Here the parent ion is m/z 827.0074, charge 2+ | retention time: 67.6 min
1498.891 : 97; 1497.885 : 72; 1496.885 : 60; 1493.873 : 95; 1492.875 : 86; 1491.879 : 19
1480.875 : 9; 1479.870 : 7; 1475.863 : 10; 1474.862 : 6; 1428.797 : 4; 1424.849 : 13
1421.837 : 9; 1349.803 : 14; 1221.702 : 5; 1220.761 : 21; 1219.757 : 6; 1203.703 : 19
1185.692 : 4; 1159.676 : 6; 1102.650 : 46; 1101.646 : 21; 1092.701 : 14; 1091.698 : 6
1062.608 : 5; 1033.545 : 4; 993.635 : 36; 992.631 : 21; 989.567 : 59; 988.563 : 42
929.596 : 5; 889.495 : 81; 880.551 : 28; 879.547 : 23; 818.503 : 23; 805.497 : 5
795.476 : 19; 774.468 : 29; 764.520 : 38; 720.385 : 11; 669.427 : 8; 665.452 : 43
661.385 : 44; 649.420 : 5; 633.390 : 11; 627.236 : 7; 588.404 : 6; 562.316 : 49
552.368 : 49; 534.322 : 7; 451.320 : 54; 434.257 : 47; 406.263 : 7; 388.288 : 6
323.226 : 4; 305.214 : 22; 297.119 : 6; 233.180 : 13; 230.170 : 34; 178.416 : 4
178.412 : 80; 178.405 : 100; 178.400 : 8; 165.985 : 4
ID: [TMTpro]-EQVLDVLTK[TMTpro]
Posterior probability: 99%
Close rivals: none close
Theoretical neutral mass: 1652.0006 Da
Precursor mass error: -0.2 ppm
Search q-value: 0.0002
Source protein: NAD-capped RNA hydrolase NUDT12 (NUDT12, Q9BQG2)
Protein's organism: Homo sapiens
Peak identities:
mz,ion
889.495,b5
451.320,y1
552.368,y2
562.316,b2
434.257,b1
661.385,b3
665.452,y3
988.563,b6
764.520,y4
774.468,b4
879.547,y5
305.214,tag ion
992.631,y6
1101.646,b7
633.390,a3
406.263,a1
534.322,a2
1219.757,y8
1091.698,y7

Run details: The sample was sourced from Homo sapiens. Sample details: strain: HCT116; material: cell lysate; extract: soluble fraction after 48-58 °C heat gradient; multiplexed treatments: water control, O-acetyl-ADP-ribose, ADP-ribose, nicotinamide, NAD, AMP (1 mM each). Enzymatic digestion was performed using trypsin. Precursors were fragmented using HCD; instrument: Orbitrap Fusion Lumos.